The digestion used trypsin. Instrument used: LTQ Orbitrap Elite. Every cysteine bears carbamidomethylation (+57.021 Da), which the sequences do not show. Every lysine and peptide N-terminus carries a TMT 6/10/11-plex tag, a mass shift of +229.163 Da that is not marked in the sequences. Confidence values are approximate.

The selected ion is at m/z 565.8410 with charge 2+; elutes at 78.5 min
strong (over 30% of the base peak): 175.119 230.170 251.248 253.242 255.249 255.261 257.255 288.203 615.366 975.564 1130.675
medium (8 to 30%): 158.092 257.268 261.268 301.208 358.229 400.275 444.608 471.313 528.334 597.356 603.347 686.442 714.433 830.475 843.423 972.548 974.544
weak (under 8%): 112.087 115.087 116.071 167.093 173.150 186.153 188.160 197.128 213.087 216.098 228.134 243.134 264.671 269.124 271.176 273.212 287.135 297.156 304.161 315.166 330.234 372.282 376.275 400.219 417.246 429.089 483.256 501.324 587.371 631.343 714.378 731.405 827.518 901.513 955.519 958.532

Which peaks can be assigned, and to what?
1130.675 [parent] | 175.119 [y1] | 230.170 [cleaved tag] | 615.366 [b4] | 528.334 [b3] | 301.208 [b1] | 400.275 [b2] | 714.433 [b5] | 686.442 [a5] | 158.092 [y1-NH3] | 603.347 [y5] | 830.475 [y7] | 597.356 [b4-H2O] | 273.212 [a1] | 731.405 [y6] | 827.518 [b6] | 287.135 [y2-NH3] | 297.156 [int. VQS-H2O] | 400.219 [y3-NH3] | 587.371 [a4] | 112.087 [Imm-R-NH3] | 315.166 [int. VQS] | 372.282 [a2] | 304.161 [y2] | 417.246 [y3] | 714.378 [y6-NH3]

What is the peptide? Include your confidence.
AVQSVLER - 0.99

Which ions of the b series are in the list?
b1, b2, b3, b4, b5 and b6.

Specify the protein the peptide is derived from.
Pyridoxal phosphate homeostasis protein (PROSC, A0A3Q2E3Z2), residues 13 to 20.